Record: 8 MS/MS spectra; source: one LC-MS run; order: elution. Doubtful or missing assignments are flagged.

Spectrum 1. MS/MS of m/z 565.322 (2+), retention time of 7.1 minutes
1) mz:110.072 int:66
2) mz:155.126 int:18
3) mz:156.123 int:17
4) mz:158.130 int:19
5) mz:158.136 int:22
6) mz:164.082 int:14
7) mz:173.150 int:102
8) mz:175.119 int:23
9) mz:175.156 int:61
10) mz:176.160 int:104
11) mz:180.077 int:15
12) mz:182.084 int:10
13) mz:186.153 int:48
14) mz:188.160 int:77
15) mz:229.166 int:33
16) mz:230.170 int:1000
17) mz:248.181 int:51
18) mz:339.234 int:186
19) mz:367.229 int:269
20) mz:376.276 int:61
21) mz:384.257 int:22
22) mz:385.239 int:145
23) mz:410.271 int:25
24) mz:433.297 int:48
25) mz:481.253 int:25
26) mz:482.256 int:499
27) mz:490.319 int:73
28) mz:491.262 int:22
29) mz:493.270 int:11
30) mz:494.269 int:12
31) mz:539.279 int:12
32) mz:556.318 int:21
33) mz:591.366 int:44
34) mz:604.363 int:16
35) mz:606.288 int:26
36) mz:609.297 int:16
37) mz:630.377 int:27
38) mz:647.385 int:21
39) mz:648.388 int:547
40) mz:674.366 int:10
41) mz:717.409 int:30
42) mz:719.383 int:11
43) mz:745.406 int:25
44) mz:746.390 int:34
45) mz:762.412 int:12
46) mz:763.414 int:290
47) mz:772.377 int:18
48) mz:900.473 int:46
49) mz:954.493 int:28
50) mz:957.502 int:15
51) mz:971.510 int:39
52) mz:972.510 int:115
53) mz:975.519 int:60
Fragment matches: 376.276 is y_1 | 433.297 is y_2 | 490.319 is y_3 | 591.366 is y_4 | 648.388 is y_5 | 763.414 is y_6 | 367.229 is b_1 | 482.256 is b_2 | 539.279 is b_3 | 630.377 is y_5-H2O | 745.406 is y_6-H2O | 746.390 is y_6-NH3 | 339.234 is a_1 | 556.318 is p-H2O(2+) | 110.072 is imm. H | 230.170 is cleaved tag
Suggested sequence: [TMT6plex]-HN[Deamidated]GTGGK[TMT6plex]
Probability correct: 99%
Mods: a TMT 6/10/11-plex tag on the N-terminus, deamidation on N2 and a TMT 6/10/11-plex tag on K7
Explained intensity: 71%
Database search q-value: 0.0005

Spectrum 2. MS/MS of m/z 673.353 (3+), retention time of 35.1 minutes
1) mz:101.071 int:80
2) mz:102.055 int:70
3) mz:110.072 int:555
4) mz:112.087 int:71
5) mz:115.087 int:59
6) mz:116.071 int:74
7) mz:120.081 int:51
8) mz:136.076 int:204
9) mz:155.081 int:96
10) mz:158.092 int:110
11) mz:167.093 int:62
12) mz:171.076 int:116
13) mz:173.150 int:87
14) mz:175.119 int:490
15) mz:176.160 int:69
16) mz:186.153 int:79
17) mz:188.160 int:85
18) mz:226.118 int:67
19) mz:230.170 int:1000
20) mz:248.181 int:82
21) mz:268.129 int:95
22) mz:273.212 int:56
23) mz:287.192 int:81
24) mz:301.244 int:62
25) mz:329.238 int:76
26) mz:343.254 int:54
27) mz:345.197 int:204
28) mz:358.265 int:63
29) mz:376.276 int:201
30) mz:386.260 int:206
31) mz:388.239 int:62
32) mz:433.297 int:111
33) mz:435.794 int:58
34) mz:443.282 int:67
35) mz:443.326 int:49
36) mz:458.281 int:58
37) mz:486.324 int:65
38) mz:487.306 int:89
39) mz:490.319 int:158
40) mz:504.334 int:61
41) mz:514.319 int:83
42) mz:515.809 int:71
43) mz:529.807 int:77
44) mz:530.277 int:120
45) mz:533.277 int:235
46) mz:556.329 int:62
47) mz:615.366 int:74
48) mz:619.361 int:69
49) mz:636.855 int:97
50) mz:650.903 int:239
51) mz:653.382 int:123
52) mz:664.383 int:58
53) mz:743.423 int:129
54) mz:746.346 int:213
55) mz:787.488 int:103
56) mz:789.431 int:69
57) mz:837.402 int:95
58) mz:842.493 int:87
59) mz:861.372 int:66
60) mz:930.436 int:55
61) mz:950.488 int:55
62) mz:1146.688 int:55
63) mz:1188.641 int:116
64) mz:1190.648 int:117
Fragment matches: 175.119 is y_1 | 746.346 is y_6 | 861.372 is y_7 | 345.197 is b_1 | 529.807 is b_5(2+) | 636.855 is b_7(2+) | 158.092 is y_1-NH3 | 112.087 is imm. R-NH3 | 136.076 is imm. Y | 230.170 is cleaved tag
Suggested sequence: [TMT6plex]-DK[TMT6plex]PVC[Carbamidomethyl]VN[Deamidated]TYGSYR
Probability correct: 70%

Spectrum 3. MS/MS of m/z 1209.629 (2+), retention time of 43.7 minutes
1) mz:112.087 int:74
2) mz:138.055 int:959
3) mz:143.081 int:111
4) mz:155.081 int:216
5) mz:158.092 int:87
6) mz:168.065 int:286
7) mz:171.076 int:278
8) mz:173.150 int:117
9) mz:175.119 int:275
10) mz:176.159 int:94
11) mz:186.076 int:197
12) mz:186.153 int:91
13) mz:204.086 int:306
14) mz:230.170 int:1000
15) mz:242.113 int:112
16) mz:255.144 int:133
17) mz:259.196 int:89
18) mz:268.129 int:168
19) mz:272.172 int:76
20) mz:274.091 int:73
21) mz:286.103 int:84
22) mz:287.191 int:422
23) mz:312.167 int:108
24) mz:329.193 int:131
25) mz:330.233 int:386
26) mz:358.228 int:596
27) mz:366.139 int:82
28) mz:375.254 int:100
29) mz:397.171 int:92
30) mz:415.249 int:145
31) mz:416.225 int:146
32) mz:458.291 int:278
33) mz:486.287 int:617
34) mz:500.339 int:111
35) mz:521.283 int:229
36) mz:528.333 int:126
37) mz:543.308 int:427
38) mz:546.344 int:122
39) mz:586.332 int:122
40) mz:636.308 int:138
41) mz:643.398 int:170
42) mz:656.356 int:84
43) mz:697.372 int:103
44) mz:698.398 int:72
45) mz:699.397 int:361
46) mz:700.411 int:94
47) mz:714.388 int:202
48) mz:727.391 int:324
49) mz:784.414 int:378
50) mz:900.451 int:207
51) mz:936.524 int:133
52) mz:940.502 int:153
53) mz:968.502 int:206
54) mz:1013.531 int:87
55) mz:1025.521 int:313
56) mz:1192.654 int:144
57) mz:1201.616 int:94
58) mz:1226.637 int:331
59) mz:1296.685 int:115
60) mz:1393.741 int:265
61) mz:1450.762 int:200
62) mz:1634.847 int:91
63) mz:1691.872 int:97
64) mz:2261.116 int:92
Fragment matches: 175.119 is y_1 | 272.172 is y_2 | 329.193 is y_3 | 416.225 is y_4 | 586.332 is y_6 | 714.388 is y_7 | 900.451 is y_9 | 1013.531 is y_10 | 1296.685 is y_13 | 1393.741 is y_14 | 697.372 is y_14(2+) | 1450.762 is y_15 | 1634.847 is y_17 | 1691.872 is y_18 | 287.191 is b_1 | 358.228 is b_2 | 486.287 is b_3 | 543.308 is b_4 | 656.356 is b_5 | 727.391 is b_6 | 784.414 is b_7 | 968.502 is b_9 | 1025.521 is b_10 | 158.092 is y_1-NH3 | 255.144 is y_2-NH3 | 312.167 is y_3-NH3 | 259.196 is a_1 | 330.233 is a_2 | 458.291 is a_3 | 699.397 is a_6 | 940.502 is a_9 | 143.081 is internal GP[Oxidation]-CO | 155.081 is internal GP | 171.076 is internal GP[Oxidation] | 242.113 is internal GP[Oxidation]A | 268.129 is internal GPP[Oxidation] | 112.087 is imm. R-NH3 | 230.170 is cleaved tag
Suggested sequence: [TMT6plex]-GAQGP[Oxidation]AGP[Oxidation]AGPP[Oxidation]GLIGEQGISGPR
Probability correct: 75%

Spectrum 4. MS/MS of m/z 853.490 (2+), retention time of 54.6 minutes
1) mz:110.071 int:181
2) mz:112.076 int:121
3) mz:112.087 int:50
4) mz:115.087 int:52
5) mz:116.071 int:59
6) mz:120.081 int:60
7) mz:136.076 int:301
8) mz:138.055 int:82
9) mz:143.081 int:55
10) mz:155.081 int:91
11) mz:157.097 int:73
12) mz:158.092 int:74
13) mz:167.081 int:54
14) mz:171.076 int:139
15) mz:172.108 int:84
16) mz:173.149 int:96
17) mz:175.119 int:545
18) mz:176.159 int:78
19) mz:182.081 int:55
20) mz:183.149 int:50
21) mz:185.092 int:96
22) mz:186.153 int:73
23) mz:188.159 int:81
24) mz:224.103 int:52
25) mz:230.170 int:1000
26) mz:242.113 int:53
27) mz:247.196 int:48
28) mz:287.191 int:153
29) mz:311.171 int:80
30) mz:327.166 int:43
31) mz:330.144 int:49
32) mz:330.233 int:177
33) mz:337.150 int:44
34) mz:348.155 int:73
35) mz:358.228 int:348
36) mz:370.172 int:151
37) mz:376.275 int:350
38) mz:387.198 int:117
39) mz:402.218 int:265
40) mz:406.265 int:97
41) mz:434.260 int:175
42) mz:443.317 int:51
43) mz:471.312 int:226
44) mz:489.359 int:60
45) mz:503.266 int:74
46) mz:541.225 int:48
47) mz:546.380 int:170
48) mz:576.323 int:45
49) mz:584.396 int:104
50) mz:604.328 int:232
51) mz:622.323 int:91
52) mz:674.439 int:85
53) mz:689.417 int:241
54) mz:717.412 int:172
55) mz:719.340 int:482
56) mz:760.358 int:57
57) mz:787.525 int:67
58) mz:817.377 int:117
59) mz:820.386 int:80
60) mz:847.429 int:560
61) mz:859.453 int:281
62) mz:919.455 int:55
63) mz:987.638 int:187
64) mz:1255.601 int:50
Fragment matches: 376.275 is y_1 | 489.359 is y_2 | 546.380 is y_3 | 674.439 is y_4 | 787.525 is y_5 | 987.638 is y_7 | 287.191 is b_1 | 402.218 is b_2 | 503.266 is b_3 | 719.340 is b_5 | 820.386 is b_6 | 919.455 is b_7 | 230.170 is cleaved tag
Suggested sequence: [TMT6plex]-GDTTN[Deamidated]TVLQGLK[TMT6plex]
Probability correct: 99%
Mods: a TMT 6/10/11-plex tag on the N-terminus, deamidation on N5 and a TMT 6/10/11-plex tag on K12
Explained intensity: 32%
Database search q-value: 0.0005

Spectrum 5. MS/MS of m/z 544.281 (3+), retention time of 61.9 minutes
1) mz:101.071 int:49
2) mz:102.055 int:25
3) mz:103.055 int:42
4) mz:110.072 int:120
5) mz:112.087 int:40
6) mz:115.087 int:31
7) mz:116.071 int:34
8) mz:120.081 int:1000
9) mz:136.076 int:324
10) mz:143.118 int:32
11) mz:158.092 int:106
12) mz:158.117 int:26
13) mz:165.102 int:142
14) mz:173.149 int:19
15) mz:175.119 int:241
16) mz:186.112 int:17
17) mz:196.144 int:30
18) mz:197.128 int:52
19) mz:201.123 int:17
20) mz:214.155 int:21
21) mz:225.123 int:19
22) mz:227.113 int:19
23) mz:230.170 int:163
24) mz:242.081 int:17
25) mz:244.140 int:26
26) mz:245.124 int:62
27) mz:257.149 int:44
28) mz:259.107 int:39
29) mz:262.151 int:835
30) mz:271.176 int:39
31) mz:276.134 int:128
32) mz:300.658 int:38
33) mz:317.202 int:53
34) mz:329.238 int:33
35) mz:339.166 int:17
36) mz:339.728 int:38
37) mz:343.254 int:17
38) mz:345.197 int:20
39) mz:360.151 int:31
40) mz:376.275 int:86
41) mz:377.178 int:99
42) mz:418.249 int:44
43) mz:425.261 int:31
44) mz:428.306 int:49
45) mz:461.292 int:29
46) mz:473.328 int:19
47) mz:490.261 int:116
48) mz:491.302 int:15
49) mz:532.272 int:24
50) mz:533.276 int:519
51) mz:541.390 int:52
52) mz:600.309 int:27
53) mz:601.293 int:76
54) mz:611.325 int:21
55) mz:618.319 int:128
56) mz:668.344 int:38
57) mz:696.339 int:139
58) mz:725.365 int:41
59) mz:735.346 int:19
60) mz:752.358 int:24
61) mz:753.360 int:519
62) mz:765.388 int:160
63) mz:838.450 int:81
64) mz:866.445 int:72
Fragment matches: 175.119 is y_1 | 262.151 is y_2 | 377.178 is y_3 | 490.261 is y_4 | 618.319 is y_5 | 765.388 is y_6 | 317.202 is b_1 | 418.249 is b_2 | 533.276 is b_3 | 696.339 is b_4 | 753.360 is b_5 | 866.445 is b_6 | 158.092 is y_1-NH3 | 244.140 is y_2-H2O | 245.124 is y_2-NH3 | 360.151 is y_3-NH3 | 600.309 is y_5-H2O | 601.293 is y_5-NH3 | 300.658 is y_5-H2O(2+) | 735.346 is b_5-H2O | 668.344 is a_4 | 725.365 is a_5 | 838.450 is a_6 | 276.134 is internal FQ | 101.071 is imm. Q | 112.087 is imm. R-NH3 | 120.081 is imm. F | 136.076 is imm. Y | 230.170 is cleaved tag
Suggested sequence: [TMT6plex]-STDYGIFQIN[Deamidated]SR
Probability correct: 99%
Mods: a TMT 6/10/11-plex tag on the N-terminus and deamidation on N10
Explained intensity: 80%
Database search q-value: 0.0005

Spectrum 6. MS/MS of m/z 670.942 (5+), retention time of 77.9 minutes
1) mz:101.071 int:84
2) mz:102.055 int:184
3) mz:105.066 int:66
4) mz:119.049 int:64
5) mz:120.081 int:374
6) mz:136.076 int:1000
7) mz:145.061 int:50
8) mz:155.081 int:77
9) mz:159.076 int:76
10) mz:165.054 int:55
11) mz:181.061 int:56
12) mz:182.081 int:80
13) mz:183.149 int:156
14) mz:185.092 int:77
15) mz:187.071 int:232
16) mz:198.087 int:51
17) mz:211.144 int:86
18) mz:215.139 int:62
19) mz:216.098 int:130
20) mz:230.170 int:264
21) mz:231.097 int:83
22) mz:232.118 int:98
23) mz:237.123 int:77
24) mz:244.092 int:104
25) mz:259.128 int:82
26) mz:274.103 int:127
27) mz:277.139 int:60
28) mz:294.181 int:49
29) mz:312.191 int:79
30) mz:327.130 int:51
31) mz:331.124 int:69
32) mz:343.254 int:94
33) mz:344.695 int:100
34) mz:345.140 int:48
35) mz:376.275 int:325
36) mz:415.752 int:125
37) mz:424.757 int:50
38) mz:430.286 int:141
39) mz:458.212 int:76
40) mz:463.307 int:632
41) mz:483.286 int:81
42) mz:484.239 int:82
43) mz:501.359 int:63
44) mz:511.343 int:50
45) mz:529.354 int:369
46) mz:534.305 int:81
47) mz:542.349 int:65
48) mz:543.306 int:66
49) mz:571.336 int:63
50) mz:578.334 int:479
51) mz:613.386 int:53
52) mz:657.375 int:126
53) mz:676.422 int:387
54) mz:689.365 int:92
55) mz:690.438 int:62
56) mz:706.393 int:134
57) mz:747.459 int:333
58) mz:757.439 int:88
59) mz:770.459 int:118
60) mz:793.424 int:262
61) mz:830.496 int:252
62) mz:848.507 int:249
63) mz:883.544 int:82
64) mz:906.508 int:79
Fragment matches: 376.275 is y_1 | 463.307 is y_2 | 578.334 is y_3 | 706.393 is y_4 | 793.424 is y_5 | 906.508 is y_6 | 343.254 is b_1 | 430.286 is b_2 | 529.354 is b_3 | 676.422 is b_4 | 747.459 is b_5 | 848.507 is b_6 | 689.365 is y_4-NH3 | 344.695 is y_4-H2O(2+) | 511.343 is b_3-H2O | 830.496 is b_6-H2O | 501.359 is a_3 | 145.061 is internal SG | 159.076 is internal TG | 183.149 is internal PL-CO | 187.071 is internal GE | 198.087 is internal SQ-H2O | 211.144 is internal PL | 215.139 is internal LT | 216.098 is internal SQ | 231.097 is internal TE | 244.092 is internal QD | 274.103 is internal SGE | 294.181 is internal PLT-H2O | 312.191 is internal PLT | 331.124 is internal SQD | 345.140 is internal TGDA | 484.239 is internal PLTGD | 101.071 is imm. Q | 102.055 is imm. E | 120.081 is imm. F | 136.076 is imm. Y | 230.170 is cleaved tag
Suggested sequence: [TMT6plex]-ISVFATYSSGEGEPLTGDATTELSQDSK[TMT6plex] as its M+2 isotope
Probability correct: 90%
Mods: a TMT 6/10/11-plex tag on the N-terminus and a TMT 6/10/11-plex tag on K28
Explained intensity: 79%
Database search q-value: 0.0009

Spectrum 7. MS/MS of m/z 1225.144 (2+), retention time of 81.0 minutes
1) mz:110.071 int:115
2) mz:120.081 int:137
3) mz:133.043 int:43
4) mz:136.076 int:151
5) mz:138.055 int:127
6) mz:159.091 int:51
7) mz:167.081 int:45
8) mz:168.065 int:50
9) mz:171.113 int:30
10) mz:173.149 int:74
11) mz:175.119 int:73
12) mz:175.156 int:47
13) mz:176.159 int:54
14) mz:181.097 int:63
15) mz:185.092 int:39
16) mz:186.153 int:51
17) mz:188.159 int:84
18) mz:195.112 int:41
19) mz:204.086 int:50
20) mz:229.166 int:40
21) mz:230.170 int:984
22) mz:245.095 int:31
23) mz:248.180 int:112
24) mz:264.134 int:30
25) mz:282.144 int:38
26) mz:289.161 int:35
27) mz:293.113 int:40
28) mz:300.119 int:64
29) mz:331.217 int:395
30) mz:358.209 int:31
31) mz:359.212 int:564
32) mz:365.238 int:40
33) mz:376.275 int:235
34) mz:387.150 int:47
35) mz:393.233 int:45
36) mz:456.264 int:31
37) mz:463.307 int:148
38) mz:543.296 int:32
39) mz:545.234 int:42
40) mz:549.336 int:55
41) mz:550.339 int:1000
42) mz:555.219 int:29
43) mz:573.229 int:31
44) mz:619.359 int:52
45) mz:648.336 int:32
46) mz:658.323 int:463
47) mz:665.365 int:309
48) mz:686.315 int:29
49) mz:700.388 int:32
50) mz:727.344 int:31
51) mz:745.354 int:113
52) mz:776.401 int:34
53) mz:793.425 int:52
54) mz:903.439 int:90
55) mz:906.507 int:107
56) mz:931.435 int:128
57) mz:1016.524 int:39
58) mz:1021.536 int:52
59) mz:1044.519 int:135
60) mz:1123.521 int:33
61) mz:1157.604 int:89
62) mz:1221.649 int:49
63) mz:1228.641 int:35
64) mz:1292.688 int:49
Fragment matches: 376.275 is y_1 | 463.307 is y_2 | 550.339 is y_3 | 665.365 is y_4 | 793.425 is y_5 | 906.507 is y_6 | 1021.536 is y_7 | 1221.649 is y_9 | 1292.688 is y_10 | 359.212 is b_1 | 456.264 is b_2 | 543.296 is b_3 | 658.323 is b_4 | 745.354 is b_5 | 931.435 is b_6 | 1044.519 is b_7 | 1157.604 is b_8 | 1228.641 is b_9 | 648.336 is y_4-NH3 | 776.401 is y_5-NH3 | 727.344 is b_5-H2O | 331.217 is a_1 | 903.439 is a_6 | 1016.524 is a_7 | 167.081 is internal PS-H2O | 185.092 is internal PS | 300.119 is internal PSD | 387.150 is internal PSDS | 573.229 is internal PSDSW | 686.315 is internal PSDSWL | 159.091 is imm. W | 230.170 is cleaved tag
Suggested sequence: [TMT6plex]-EPSDSWLIASLDLQN[Deamidated]SSK[TMT6plex]
Probability correct: 99%
Mods: a TMT 6/10/11-plex tag on the N-terminus, deamidation on N15 and a TMT 6/10/11-plex tag on K18
Explained intensity: 75%
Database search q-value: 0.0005

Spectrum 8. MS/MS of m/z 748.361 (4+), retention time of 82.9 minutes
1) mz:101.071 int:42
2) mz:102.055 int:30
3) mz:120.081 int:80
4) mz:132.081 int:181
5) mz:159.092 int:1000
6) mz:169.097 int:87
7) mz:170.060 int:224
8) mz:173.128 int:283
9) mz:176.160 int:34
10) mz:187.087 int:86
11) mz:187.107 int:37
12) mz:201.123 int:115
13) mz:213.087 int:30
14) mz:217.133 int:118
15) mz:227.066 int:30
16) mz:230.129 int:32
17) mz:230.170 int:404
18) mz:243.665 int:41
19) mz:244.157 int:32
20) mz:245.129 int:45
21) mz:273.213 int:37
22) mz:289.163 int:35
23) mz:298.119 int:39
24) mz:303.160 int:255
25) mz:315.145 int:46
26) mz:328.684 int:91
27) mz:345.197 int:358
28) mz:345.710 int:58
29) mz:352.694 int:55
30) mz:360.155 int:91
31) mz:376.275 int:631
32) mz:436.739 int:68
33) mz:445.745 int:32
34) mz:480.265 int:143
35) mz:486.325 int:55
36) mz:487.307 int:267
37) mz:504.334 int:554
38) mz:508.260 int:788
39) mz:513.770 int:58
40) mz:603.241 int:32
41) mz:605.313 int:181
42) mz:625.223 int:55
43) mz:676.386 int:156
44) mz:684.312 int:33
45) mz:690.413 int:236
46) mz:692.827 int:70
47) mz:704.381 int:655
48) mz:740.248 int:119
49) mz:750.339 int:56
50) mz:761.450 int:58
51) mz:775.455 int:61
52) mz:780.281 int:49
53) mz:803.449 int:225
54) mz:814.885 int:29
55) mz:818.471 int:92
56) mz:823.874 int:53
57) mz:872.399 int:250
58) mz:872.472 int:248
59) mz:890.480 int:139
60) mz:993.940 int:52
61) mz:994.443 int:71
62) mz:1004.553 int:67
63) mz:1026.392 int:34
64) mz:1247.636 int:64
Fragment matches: 376.275 is y_1 | 504.334 is y_2 | 690.413 is y_3 | 345.710 is y_3(2+) | 761.450 is y_4 | 818.471 is y_5 | 1004.553 is y_6 | 750.339 is y_10(2+) | 823.874 is y_11(2+) | 872.399 is y_12(2+) | 994.443 is y_14(2+) | 345.197 is b_1 | 508.260 is b_2 | 605.313 is b_3 | 704.381 is b_4 | 803.449 is b_5 | 890.480 is b_6 | 1247.636 is b_9 | 486.325 is y_2-H2O | 487.307 is y_2-NH3 | 244.157 is y_2-NH3(2+) | 872.472 is b_6-H2O | 480.265 is a_2 | 676.386 is a_4 | 775.455 is a_5 | 169.097 is internal VS-H2O | 173.128 is internal SI-CO | 187.107 is internal VS | 201.123 is internal SI | 213.087 is internal DP | 217.133 is internal PF-CO | 245.129 is internal PF | 315.145 is internal WQ | 360.155 is internal DPF | 625.223 is internal PFD[Cation:Na]QD | 740.248 is internal PFD[Cation:Na]QDD | 101.071 is imm. Q | 102.055 is imm. E | 120.081 is imm. F | 159.092 is imm. W | 230.170 is cleaved tag
Suggested sequence: [TMT6plex]-DYPVVSIEDPFDQDDWGAWQK[TMT6plex] and a sodium ion in place of a proton (+21.982 Da), position not fixed by the fragments
Probability correct: 90%

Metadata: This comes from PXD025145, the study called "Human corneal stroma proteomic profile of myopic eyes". Sample from Homo sapiens. Cross-sectional case-control study comparing the corneal stroma proteome of eyes with low versus high myopia, using lenticules removed during small incision lenticule extraction surgery. Nine eyes per group were pooled into three mixtures per group, labelled with TMT and analysed together in one multiplex split into fractions; key proteins were validated by PRM. Experimental condition: run type: fraction series; material: corneal stroma tissue (surgical lenticule); clinical group: myopia; tmt channels: low myopia (3 pools) and high myopia (3 pools); fraction: fraction 5. Digest: trypsin. For these measurements the instrument was Q Exactive and fragmentation was done by HCD.